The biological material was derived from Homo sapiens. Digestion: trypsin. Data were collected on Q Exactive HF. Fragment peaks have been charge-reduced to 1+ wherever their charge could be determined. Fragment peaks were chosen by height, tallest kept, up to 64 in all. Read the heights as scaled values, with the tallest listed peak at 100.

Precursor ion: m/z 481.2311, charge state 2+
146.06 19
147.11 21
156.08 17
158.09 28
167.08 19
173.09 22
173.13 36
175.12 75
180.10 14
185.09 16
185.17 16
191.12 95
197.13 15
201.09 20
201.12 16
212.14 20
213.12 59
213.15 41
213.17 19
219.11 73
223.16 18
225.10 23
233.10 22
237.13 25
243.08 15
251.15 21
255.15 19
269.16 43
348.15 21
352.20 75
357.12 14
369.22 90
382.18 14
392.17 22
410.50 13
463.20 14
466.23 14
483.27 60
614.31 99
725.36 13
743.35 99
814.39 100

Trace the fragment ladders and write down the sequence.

Given a precursor m/z of 481.2311 and a charge of 2+, the neutral mass equals 960.448 Da.

Reading from the C-terminal end, the y series starts at water plus a proton (19.018):
y1 175.12: +156.10 = R
y3 369.22: +194.10 = possibly G + H, or P + P
y4 483.27: +114.05 = N
y5 614.31: +131.04 = M
y6 743.35: +129.04 = E
y7 814.39: +71.04 = A
Gap between the last y ion and the whole peptide (MH+): 147.06 = F

b series, read from the N-terminus, beginning at a proton (1.007):
b2 219.11: +218.10 = possibly A + F
b3 348.15: +129.04 = E

Partial sequence: FAEMN(194.10 Da)R.

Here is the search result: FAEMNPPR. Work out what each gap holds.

Gap 194.10 -> PP (194.106)
The peptide's calculated mass is 960.449 Da.

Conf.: confident, 99%
Identified fragments:
y1-NH3: 158.09
AE-CO internal: 173.09
y1: 175.12
a2: 191.12
AE internal: 201.09
b2: 219.11
y2-NH3: 255.15
b3: 348.15
y3-NH3: 352.20
y3: 369.22
y4: 483.27
y5: 614.31
y6: 743.35
y7: 814.39